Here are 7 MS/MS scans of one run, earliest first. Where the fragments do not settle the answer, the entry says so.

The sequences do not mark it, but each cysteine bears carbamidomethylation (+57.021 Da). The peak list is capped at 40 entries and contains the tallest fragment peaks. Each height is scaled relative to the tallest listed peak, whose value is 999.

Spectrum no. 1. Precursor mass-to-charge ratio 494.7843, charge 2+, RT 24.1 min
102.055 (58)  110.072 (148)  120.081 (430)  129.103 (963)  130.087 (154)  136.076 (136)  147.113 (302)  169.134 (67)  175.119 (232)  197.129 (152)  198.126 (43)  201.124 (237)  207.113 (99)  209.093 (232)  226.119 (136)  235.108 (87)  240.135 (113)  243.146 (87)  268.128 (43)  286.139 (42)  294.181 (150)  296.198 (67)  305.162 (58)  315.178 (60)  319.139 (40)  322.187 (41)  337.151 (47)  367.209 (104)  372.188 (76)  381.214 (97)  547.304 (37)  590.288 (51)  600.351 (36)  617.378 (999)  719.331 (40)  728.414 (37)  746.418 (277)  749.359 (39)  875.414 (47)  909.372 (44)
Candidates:
#1 NKEPVVFR 55%
#2 something else 45%
Ion assignments:
| m/z | ion |
|---|---|
| 102.055 | E immonium |
| 120.081 | F immonium |
| 175.119 | y1 |
| 226.119 | b2-NH3 |
| 243.146 | b2 |
| 296.198 | int. PVV |
| 305.162 | y2-NH3 |
| 322.187 | y2 |
| 372.188 | b3 |
| 600.351 | y5-NH3 |
| 617.378 | y5 |
| 728.414 | y6-H2O |
| 746.418 | y6 |

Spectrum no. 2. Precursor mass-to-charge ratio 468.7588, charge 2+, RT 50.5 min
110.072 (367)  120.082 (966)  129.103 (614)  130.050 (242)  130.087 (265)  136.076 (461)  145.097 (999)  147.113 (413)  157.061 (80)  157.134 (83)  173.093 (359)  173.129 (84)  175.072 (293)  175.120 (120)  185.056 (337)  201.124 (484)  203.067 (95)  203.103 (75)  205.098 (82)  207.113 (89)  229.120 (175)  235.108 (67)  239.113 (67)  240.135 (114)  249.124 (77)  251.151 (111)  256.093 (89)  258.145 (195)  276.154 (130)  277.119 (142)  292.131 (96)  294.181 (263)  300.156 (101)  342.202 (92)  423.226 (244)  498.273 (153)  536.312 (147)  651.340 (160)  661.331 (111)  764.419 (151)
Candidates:
#1 TALDIFEK 95%
Ion assignments:
| m/z | ion |
|---|---|
| 120.082 | F immonium |
| 129.103 | y1-H2O |
| 130.087 | y1-NH3 |
| 145.097 | a2 |
| 147.113 | y1 |
| 173.093 | b2 |
| 201.124 | int. LD-CO |
| 229.120 | int. LD |
| 249.124 | int. FE-CO |
| 258.145 | y2-H2O |
| 276.154 | y2 |
| 277.119 | int. FE |
| 300.156 | int. ALD |
| 342.202 | int. LDI |
| 423.226 | y3 |
| 536.312 | y4 |
| 651.340 | y5 |
| 764.419 | y6 |

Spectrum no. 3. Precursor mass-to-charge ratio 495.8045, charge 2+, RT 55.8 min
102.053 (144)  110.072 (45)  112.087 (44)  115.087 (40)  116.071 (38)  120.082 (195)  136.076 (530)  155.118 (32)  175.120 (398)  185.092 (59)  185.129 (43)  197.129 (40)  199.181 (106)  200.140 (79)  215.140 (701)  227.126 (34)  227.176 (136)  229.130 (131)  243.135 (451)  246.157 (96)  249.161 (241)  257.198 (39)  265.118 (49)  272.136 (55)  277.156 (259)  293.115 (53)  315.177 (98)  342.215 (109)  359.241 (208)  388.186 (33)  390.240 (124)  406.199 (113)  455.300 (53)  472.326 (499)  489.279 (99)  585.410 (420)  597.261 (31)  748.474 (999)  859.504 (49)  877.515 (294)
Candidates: unknown

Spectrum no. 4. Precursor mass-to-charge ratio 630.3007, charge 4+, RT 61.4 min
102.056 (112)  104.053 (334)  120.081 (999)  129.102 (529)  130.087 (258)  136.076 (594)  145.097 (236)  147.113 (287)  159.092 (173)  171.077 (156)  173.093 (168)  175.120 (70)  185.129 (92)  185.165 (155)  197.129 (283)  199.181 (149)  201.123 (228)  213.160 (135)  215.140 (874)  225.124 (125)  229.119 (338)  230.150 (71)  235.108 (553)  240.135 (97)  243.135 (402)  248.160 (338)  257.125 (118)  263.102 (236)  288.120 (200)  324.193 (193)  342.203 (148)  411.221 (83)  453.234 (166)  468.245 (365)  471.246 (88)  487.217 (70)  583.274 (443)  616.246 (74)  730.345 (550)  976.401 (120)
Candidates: unassigned

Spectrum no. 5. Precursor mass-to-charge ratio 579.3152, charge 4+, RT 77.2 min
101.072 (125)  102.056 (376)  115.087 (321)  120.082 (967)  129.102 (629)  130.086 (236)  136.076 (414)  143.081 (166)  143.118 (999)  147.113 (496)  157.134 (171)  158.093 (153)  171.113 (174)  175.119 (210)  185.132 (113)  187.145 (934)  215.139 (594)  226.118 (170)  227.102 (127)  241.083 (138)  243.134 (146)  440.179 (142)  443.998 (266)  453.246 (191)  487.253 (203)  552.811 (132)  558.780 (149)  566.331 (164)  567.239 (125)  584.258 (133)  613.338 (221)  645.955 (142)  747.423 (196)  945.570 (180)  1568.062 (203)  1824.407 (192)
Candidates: no peptide assigned

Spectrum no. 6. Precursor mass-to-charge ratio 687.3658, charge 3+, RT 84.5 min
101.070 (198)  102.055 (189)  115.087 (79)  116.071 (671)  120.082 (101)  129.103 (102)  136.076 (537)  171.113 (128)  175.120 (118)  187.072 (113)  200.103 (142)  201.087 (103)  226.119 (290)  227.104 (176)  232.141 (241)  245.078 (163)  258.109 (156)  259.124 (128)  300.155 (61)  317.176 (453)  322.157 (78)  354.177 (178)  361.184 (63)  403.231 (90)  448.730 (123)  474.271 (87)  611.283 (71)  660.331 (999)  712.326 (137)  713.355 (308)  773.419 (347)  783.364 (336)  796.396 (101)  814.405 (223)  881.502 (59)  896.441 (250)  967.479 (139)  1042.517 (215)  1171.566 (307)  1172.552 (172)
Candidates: no reliable match

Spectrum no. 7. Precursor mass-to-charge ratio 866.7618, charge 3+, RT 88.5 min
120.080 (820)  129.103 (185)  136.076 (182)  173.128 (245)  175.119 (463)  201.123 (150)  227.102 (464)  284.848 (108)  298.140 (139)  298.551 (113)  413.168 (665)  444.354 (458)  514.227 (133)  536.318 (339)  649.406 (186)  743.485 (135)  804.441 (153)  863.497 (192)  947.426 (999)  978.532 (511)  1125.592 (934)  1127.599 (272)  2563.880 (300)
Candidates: no confident match

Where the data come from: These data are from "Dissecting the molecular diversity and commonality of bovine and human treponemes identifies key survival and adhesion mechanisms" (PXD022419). Sample conditions: material: cell pellet. Protein cleavage by trypsin. The mass spectrometer was Q Exactive.